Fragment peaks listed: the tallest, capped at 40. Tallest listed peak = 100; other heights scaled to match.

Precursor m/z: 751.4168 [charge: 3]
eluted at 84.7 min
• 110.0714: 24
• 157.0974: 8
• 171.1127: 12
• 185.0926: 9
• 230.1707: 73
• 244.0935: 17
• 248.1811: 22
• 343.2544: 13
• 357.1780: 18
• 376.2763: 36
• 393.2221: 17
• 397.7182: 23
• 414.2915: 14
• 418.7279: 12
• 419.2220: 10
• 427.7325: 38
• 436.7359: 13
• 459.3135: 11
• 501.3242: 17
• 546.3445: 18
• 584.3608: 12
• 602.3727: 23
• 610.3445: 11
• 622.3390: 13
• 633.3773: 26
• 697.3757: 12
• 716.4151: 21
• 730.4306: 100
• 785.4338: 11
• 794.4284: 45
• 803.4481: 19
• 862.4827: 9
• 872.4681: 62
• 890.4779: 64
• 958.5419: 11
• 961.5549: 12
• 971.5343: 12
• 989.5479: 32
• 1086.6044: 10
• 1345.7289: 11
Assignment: (tmt)-LASTNSSVLGADLPSSM(ox)K(tmt)
Assignment confidence: probable
Other possibilities: none found
Elemental formula: C90[13C]8H168N22[15N]2O33S
Explained intensity: 84%
Cleavages seen: 13 of 17
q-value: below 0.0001
Protein: Treacle protein (TCOF1, Q13428)
Location: 105-122
Protein's organism: Homo sapiens
Assignments:
157.0974,int(PS-CO)
171.1127,int(LG)
185.0926,int(PS)
230.1707,tag ion
244.0935,int(GAD)
343.2544,b1
357.1780,int(LGAD)
376.2763,y1
397.7182,y5(2+)
414.2915,b2
459.3135,y2-CH4SO
501.3242,b3
546.3445,y3-CH4SO
584.3608,b4-H2O
602.3727,b4
610.3445,y3
633.3773,y4-CH4SO
697.3757,y4
716.4151,b5
730.4306,y5-CH4SO
785.4338,b6-H2O
794.4284,y5
803.4481,b6
862.4827,a7
872.4681,b7-H2O
890.4779,b7
958.5419,y7-CH4SO
961.5549,a8
971.5343,b8-H2O
989.5479,b8
1086.6044,y9-CH4SO
1345.7289,b12

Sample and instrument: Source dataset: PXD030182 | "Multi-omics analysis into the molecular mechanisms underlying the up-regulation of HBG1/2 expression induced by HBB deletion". Material from Homo sapiens was analysed. Sample details: strain: HUDEP2; material: cells; mixed conditions: wild type and HBB knockout. Proteins were subjected to digestion with trypsin. The mass spectrometer used was LTQ Orbitrap, with HCD as the fragmentation method.